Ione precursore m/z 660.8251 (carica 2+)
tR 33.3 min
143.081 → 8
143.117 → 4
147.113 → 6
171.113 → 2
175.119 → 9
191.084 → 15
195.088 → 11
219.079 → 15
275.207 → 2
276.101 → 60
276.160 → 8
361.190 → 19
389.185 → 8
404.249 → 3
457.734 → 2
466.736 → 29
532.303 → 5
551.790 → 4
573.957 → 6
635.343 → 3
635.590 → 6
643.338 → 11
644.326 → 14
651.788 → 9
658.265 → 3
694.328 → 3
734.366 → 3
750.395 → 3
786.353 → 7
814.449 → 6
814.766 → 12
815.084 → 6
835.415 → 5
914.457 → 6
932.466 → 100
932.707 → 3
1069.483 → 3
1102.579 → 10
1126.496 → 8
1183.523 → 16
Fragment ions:
- 932.466: y8
- 276.101: b3
- 466.736: y8²⁺
- 361.190: a4
- 219.079: b2
- 191.084: a2
- 1102.579: y10
- 389.185: b4
- 147.113: y1
- 914.457: y8-H2O
- 532.303: y4
- 835.415: y7
- 143.117: int GL-CO
- 551.790: y10²⁺
- 734.366: y6
- 658.265: int PTSDEQ
- 457.734: y8-H2O²⁺
- 171.113: int GL
- 275.207: y2
Candidate: SMGLPTSDEQKK 99%
Mods: none; Theoretical neutral mass: 1319.6391 Da; Backbone bonds with an ion: 8 of 11; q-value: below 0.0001; Measured neutral mass: 1319.636 Da

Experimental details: This sample is of Cricetulus griseus origin. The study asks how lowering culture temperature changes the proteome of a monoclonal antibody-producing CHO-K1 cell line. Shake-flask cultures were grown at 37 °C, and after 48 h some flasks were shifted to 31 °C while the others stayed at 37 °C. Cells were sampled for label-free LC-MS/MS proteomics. Conditions of this sample: strain: CHO-K1 (monoclonal antibody producing); material: cells; medium: SFM-II; treatment: 37 °C (no shift). The digestion used trypsin. Peptides were fragmented with HCD and the spectra were recorded on Orbitrap Eclipse.